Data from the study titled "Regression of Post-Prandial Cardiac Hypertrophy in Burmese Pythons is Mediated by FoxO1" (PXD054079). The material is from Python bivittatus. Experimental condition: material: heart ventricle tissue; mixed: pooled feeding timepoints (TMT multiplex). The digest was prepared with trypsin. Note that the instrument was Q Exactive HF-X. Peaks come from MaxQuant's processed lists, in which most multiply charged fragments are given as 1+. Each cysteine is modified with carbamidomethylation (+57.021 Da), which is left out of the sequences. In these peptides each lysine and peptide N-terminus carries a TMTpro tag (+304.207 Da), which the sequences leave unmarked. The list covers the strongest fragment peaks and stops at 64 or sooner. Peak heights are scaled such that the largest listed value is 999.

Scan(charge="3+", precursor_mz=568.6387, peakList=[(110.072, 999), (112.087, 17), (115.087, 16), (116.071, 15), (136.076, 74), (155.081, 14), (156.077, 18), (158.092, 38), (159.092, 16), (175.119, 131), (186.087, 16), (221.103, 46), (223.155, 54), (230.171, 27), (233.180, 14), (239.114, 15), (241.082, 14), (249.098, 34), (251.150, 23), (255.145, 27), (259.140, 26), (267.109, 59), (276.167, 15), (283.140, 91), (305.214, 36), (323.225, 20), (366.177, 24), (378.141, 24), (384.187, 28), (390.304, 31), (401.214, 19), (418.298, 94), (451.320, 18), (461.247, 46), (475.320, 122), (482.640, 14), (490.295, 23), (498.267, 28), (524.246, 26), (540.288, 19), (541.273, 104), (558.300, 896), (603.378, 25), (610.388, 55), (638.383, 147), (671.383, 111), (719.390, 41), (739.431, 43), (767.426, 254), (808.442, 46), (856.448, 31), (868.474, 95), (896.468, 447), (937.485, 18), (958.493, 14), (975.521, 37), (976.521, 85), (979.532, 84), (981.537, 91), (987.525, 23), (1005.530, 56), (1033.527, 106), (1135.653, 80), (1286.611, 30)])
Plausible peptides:
* LGYEEHIPGQTR, 0.99
Modifications: only the fixed ones
Calculated mass: 1702.8963 Da
Precursor error: -1.2 ppm
Explained intensity: 83%
Backbone bonds with an ion: 10 of 11
From protein: Clustered mitochondria protein homolog (CLUH, A0A9F5MW97)
Residues whose order the peaks leave open: G9-Q10
Annotation: 110.072 imm. H; 112.087 imm. R-NH3; 136.076 imm. Y; 155.081 internal-PG; 158.092 y1-NH3; 175.119 y1; 186.087 internal-GQ; 223.155 internal-HI-CO; 239.114 internal-EH-CO; 249.098 internal-EH-H2O; 251.150 internal-HI; 259.140 y2-NH3; 267.109 internal-EH; 276.167 y2; 283.140 internal-PGQ; 305.214 whole tag; 384.187 internal-PGQT; 390.304 a1; 418.298 b1; 461.247 y4; 475.320 b2; 540.288 y5-H2O; 541.273 y5-NH3; 558.300 y5; 610.388 a3; 638.383 b3; 671.383 y6; 739.431 a4; 767.426 b4; 808.442 y7; 868.474 a5; 896.468 b5; 937.485 y8; 1005.530 a6; 1033.527 b6; 1286.611 y11